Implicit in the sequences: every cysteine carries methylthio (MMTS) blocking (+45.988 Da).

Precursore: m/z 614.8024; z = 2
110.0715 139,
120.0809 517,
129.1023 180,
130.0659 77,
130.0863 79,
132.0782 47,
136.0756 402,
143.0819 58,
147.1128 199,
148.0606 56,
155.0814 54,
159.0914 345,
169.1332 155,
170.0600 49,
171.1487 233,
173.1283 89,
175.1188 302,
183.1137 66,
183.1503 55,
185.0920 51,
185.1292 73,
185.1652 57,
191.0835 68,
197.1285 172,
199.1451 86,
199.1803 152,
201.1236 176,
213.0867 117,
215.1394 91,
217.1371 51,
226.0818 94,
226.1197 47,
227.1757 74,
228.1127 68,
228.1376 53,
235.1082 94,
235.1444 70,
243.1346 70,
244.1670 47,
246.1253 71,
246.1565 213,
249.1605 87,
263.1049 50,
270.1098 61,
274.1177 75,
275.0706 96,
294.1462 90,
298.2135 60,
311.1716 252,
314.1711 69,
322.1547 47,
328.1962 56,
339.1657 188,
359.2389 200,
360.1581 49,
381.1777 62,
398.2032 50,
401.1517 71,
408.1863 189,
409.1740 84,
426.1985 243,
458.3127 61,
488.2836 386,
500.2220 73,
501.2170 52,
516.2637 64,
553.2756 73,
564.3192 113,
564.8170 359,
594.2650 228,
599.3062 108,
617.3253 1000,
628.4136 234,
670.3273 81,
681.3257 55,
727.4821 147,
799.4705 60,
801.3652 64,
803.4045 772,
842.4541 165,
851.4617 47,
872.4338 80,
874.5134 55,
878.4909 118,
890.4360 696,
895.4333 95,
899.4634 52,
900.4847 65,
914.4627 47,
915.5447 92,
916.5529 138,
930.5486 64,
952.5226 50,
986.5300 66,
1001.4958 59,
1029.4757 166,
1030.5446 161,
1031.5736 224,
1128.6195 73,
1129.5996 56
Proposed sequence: [-17.0265]-QNLSWEEIAR (99%)
Calculated mass: 1227.5884 Da; Precursor error: +1.5 ppm; Share of listed intensity explained: 39%; Backbone bonds with an ion: 8 of 9; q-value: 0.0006
Identified fragments: immonium W 159.0914; y1 175.1188; b2 226.0818; y2 246.1565; a3 311.1716; EIA internal 314.1711; b3 339.1657; y3 359.2389; a4 398.2032; b4-18 408.1863; b4-17 409.1740; b4 426.1985; y4 488.2836; b5-18 594.2650; y5 617.3253; y6 803.4045; y7-18 872.4338; y7 890.4360

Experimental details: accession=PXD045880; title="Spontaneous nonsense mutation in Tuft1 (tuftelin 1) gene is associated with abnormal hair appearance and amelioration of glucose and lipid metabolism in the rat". Species sampled: Rattus norvegicus. Sample details: strain: BXH6 recombinant inbred; material: liver; genotype: wild type. Peptides were produced with trypsin as the protease. Instrument and fragmentation method: Orbitrap Exploris 480, HCD.